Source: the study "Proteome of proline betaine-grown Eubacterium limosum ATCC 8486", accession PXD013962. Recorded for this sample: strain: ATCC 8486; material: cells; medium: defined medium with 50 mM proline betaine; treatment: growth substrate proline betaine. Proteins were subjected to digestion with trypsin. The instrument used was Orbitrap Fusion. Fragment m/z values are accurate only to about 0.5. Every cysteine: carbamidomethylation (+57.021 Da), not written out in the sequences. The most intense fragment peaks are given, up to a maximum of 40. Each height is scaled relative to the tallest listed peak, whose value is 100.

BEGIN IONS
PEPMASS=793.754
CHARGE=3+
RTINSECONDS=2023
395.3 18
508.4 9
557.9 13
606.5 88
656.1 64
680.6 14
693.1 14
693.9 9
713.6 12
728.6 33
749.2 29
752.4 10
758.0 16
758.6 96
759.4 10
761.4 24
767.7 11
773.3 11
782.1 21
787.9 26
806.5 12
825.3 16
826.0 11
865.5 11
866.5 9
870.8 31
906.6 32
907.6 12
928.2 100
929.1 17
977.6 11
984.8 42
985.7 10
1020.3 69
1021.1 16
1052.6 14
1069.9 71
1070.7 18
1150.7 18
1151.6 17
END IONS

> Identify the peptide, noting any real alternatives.
1) QLVALDQDWVPHAPGTSLYIR, probability 99%

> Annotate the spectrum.
b4-NH3 (395.3) | b5-NH3 (508.4) | y10 2+ (557.9) | y11 2+ (606.5) | y12 2+ (656.1) | y18 3+ (680.6) | y19 3+ (713.6) | b13-H2O 2+ (728.6) | y13 2+ (749.2) | y6 (752.4) | precursor-H2O 3+ (787.9) | y14 2+ (806.5) | y15 2+ (870.8) | y8 (906.6) | y8 isotope (907.6) | y16 2+ (928.2) | y9 (977.6) | y17 2+ (984.8) | y18 2+ (1020.3) | b9-NH3 (1052.6) | y19 2+ (1069.9) | b10-H2O (1150.7)

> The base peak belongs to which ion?
The ion y16 2+ gives the peak at m/z 928.2; it corresponds to the last 16 residues (DQDWVPHAPGTSLYIR), charge 2+.

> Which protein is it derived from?
Branched-chain-amino-acid aminotransferase (B2M23_04105, A0AAC9W5C7), residues 116 to 136 (not unique: other genes encoding it, 1).